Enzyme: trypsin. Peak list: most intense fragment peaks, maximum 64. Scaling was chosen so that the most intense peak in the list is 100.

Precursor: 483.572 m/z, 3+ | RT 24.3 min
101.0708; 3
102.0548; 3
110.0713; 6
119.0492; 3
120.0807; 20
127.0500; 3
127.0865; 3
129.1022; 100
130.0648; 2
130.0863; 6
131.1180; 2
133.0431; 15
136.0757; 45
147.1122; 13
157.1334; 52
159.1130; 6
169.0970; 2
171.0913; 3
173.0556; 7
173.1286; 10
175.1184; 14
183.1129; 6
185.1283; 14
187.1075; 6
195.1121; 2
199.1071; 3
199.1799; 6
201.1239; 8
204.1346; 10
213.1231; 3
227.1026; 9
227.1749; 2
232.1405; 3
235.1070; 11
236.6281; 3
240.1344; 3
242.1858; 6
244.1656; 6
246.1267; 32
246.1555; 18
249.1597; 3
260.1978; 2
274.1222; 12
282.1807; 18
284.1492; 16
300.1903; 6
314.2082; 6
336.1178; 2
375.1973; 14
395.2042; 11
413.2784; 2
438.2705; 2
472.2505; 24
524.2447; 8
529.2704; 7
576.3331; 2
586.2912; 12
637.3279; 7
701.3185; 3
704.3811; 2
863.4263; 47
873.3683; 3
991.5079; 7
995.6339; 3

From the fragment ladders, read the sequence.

Precursor neutral mass is 1447.694 Da (m/z 483.572, charge state 3+).

The y series is read from the C-terminus and starts from water plus a proton (19.018):
y1 175.1184: +156.1006 = R
y2 246.1555: +71.0371 = A
y3 375.1973: +129.0418 = E
y4 472.2505: +97.0532 = P
y5 529.2704: +57.0199 = G
y6 586.2912: +57.0208 = G
y7 701.3185: +115.0273 = perhaps D
y9 873.3683: +172.0498 = tentatively D + G, order unknown
Spacing between the final y ion and MH+: 575.33 = a gap, left open

In the b series, reading runs from the N-terminus and begins at a proton (1.007):
b2 187.1075: +186.1002 = tentatively S + V, order unknown
b3 300.1903: +113.0828 = L/I
b4 413.2784: +113.0881 = L/I
b5 576.3331: +163.0547 = Y

That gives {186.1002}LLY{172.0498}{115.0273}GGPEAR; these steps do not settle the rest. L stands for leucine or isoleucine, which have the same mass.

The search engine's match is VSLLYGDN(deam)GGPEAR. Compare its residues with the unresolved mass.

The gap of 186.1002 is VS, calculated 186.100.
The gap of 172.0498 is GD, calculated 172.048.
The gap of 115.0273 is N(deam), calculated 115.027.
Its calculated mass is 1447.694 Da, and the precursor gives 1447.694.

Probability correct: 0.99
Fragment annotation:
imm. E	102.0548
imm. Y	136.0757
a2	159.1130
b2-H2O	169.0970
y1	175.1184
b2	187.1075
y4++	236.6281
y2	246.1555
b3-H2O	282.1807
b3	300.1903
internal-SLL	314.2082
internal-YGD	336.1178
y3	375.1973
b4	413.2784
y4	472.2505
y5	529.2704
b5	576.3331
y6	586.2912
y7	701.3185
y9	873.3683